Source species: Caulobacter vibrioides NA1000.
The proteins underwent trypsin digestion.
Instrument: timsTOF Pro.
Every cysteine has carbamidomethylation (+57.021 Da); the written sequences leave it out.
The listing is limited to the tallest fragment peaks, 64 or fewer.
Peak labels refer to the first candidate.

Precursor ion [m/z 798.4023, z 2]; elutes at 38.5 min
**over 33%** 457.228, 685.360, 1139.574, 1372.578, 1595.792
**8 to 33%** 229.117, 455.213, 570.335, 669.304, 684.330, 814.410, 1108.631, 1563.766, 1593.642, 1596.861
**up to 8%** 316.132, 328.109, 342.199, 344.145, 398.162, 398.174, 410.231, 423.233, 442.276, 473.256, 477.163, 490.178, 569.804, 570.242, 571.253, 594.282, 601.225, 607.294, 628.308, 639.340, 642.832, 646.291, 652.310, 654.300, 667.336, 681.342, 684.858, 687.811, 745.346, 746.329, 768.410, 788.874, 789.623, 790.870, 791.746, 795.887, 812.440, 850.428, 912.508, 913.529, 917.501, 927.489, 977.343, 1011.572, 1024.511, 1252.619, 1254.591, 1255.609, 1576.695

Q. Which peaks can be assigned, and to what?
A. 442.276 = y4; 570.335 = y6; 685.360 = y7; 814.410 = y8; 927.489 = y9; 1139.574 = y11; 1254.591 = y12; 229.117 = b2; 342.199 = b3; 457.228 = b4; 669.304 = b6; 684.330 = b13^2+; 1024.511 = y10-18; 1595.792 = precursor; 344.145 = int. DLD; 455.213 = int. PDIE; 570.242 = int. PDIEN[Deamidated]

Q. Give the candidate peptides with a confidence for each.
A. {"IDLDPDIEN[Deamidated]GAGRIP": 0.99}

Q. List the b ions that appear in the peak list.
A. b2, b3, b4, b6 and b13.